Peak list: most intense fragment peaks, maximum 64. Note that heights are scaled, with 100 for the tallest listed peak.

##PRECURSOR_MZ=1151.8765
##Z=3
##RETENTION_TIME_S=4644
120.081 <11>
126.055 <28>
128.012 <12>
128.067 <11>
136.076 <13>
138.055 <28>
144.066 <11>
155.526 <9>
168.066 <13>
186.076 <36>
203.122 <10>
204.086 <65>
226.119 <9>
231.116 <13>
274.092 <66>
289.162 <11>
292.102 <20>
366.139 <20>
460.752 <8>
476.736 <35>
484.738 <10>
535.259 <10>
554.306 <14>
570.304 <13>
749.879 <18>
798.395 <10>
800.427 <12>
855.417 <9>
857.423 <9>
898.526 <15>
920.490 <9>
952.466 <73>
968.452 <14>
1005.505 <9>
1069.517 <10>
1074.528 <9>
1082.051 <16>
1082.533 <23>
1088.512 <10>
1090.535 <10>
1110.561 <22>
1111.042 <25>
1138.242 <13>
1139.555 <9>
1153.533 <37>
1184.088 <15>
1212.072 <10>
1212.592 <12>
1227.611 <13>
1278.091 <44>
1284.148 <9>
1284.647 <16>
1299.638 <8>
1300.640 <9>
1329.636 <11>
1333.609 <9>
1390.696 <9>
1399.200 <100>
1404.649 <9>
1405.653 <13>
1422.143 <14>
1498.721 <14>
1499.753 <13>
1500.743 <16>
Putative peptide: no confident match
Observed mass: 3452.608 Da

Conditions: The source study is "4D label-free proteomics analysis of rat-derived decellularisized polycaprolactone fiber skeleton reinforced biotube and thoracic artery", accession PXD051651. This one is from Rattus norvegicus. The sample: material: decellularized polycaprolactone fiber reinforced biotube. Enzymatic digestion was performed using trypsin. MS instrument: Orbitrap Fusion | fragmentation: HCD.